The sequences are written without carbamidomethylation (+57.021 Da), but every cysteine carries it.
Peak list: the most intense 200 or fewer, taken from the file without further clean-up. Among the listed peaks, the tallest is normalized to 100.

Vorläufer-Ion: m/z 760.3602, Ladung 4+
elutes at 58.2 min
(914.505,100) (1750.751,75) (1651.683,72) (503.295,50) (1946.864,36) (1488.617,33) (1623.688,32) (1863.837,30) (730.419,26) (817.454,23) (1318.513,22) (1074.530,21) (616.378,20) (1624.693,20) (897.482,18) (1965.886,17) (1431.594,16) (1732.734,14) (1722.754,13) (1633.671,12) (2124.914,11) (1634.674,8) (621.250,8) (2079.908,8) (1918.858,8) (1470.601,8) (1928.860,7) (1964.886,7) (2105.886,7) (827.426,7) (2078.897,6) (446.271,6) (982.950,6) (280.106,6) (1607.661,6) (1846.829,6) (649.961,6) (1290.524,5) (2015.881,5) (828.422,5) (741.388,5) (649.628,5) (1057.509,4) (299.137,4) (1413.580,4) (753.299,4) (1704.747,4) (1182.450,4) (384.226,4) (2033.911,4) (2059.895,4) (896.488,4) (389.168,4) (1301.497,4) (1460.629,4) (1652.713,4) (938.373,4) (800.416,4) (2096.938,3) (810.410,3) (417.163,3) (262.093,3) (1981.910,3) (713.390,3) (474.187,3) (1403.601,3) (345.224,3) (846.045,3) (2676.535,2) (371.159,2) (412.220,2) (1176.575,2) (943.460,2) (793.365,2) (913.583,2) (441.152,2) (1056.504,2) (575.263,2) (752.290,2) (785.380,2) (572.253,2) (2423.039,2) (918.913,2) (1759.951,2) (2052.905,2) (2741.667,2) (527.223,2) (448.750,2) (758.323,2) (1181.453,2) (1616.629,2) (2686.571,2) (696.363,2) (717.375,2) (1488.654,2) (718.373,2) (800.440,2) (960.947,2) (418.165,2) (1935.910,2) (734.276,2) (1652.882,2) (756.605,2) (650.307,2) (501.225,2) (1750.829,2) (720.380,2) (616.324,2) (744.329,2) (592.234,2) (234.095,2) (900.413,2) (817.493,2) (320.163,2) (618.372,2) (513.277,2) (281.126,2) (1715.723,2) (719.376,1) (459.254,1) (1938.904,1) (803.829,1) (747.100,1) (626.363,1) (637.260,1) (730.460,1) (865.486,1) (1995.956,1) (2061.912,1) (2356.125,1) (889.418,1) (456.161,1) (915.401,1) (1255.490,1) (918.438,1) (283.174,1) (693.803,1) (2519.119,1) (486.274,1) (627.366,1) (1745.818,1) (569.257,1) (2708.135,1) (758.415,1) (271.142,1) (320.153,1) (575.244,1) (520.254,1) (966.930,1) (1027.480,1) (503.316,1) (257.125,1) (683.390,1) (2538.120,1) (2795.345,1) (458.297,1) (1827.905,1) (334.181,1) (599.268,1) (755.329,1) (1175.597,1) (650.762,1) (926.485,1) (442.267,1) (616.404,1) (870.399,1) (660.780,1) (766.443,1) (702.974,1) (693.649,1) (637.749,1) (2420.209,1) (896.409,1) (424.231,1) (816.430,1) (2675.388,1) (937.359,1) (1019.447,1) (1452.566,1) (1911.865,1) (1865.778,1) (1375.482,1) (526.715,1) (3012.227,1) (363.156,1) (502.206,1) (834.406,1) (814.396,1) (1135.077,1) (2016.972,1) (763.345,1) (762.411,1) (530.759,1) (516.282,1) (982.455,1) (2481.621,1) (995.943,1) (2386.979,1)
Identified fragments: b(2)-H2O (262.09) | b(2) (280.11) | int PSN-H2O (281.13) | int PSN (299.14) | int GYV (320.16) | y(3) (345.22) | a(3) (389.17) | int PSNL (412.22) | b(3) (417.16) | b(3) iso1 (418.17) | y(4) (446.27) | y(9)-H2O 2+ (448.75) | b(4) (474.19) | y(5) (503.30) | b(8) 2+ (526.72) | y(6) (616.38) | b(5) (621.25) | b(10)-H2O 2+ (650.76) | y(7)-NH3 (713.39) | y(7) (730.42) | b(6)-H2O (734.28) | b(6) (752.29) | y(8)-NH3 (800.42) | y(8) (817.45) | b(21) 3+ (846.05) | y(9)-H2O (896.49) | y(9)-NH3 (897.48) | y(9) (914.51) | b(7) (938.37) | b(16) 2+ (982.95) | y(10)-NH3 (1057.51) | y(10) (1074.53) | b(9) (1181.45) | a(10) (1290.52) | b(10)-NH3 (1301.50) | b(10) (1318.51) | a(11) (1403.60) | b(11)-H2O (1413.58) | b(11) (1431.59) | a(12) (1460.63) | b(12)-H2O (1470.60) | b(12) (1488.62) | a(13) (1623.69) | a(13) iso1 (1624.69) | b(13)-H2O (1633.67) | b(13)-H2O iso1 (1634.67) | b(13) (1651.68) | a(14) (1722.75) | b(14)-H2O (1732.73) | b(14) (1750.75) | b(15)-NH3 (1846.83) | b(15) (1863.84) | b(16)-H2O (1946.86) | b(16) (1964.89) | b(16) iso1 (1965.89) | b(17) (2124.91) | b(20) (2423.04) | b(21)-NH3 (2519.12)
Rank 1: [Formyl]-HNHGFMWNEHLGYVLTCPSNLGTGLR (90%)
Modified residues: formylation on the N-terminus
Error: +1.4 ppm
Bond coverage: 22 of 25

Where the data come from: Cleaved with trypsin. These spectra were measured on timsTOF Pro.